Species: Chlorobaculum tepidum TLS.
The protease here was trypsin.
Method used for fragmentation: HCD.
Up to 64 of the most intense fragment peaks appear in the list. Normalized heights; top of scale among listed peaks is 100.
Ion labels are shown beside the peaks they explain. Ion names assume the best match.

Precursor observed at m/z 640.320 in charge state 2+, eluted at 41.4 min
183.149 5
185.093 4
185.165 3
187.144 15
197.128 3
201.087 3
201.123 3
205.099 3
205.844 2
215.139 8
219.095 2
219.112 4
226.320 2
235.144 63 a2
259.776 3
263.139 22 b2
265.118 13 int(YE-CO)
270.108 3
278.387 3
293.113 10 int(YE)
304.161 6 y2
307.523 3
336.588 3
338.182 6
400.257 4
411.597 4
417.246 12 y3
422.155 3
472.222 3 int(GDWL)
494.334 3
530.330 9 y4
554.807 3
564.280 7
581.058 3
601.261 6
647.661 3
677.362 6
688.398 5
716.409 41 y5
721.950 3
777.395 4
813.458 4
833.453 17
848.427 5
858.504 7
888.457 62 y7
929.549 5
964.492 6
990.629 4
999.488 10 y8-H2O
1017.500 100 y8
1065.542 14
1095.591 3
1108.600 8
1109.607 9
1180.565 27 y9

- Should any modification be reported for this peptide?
  No, none to report.

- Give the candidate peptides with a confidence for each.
  VYEGDWLIER
Est. probability: 99%

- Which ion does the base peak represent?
  At m/z 1017.500 the ion is y8, which denotes the last 8 residues (EGDWLIER), charge 1+.

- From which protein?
  Coenzyme Q-binding protein COQ10 START domain-containing protein (CT1061, Q8KDI9), residues 152 to 161.

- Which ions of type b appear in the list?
  b2.

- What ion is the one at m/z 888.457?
  For m/z 888.457, the assignment is y7: the last 7 residues (GDWLIER), charge 1+.